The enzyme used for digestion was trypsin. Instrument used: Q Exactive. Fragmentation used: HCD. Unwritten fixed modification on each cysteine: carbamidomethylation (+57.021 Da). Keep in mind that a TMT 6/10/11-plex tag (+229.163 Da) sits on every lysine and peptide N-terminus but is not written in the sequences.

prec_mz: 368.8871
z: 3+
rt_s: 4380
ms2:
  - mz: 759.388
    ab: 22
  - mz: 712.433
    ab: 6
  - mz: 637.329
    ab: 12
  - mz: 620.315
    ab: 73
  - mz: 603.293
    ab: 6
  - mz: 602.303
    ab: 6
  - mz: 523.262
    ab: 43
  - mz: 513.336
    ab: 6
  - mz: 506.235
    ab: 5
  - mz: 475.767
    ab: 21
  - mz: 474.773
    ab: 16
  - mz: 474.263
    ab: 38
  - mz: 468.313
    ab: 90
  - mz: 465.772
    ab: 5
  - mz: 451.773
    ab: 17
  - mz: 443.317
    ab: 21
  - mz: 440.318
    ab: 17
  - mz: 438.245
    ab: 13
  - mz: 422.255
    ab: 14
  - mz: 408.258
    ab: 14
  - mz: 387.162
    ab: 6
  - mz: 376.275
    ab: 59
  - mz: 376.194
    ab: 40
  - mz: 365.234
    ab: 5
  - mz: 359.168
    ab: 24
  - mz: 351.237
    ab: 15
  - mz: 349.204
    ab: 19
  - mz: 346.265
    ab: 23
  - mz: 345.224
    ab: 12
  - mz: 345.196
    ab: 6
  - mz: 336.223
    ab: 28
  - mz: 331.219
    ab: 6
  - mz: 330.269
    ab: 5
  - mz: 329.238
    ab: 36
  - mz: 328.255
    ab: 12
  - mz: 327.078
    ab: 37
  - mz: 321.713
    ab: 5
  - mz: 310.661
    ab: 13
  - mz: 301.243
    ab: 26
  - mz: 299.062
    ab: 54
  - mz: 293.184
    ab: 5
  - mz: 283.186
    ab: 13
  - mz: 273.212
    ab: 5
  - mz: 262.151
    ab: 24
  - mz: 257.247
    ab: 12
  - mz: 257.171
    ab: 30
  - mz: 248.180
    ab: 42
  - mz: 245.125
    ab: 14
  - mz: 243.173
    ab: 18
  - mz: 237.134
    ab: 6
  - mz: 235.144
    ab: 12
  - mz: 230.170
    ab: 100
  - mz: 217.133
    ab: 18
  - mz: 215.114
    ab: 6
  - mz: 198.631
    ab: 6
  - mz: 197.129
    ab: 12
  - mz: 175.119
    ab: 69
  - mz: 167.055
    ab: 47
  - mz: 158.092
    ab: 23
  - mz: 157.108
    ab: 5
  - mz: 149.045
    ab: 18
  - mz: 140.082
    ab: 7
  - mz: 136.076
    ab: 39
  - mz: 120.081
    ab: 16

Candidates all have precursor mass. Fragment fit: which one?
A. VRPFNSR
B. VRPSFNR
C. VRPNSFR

VRPFNSR (A).

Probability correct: 99%
Peak assignments: 120.081 = imm F; 157.108 = y1-H2O; 158.092 = y1-NH3; 175.119 = y1; 230.170 = tag ion; 243.173 = b2²⁺; 245.125 = y2-NH3; 262.151 = y2; 283.186 = b3-NH3²⁺; 301.243 = a1; 310.661 = y5²⁺; 329.238 = b1; 359.168 = y3-NH3; 365.234 = b4²⁺; 376.194 = y3; 422.255 = b5²⁺; 465.772 = b6²⁺; 468.313 = b2-NH3; 506.235 = y4-NH3; 523.262 = y4; 602.303 = y5-H2O; 603.293 = y5-NH3; 620.315 = y5; 712.433 = b4-NH3; 759.388 = y6-NH3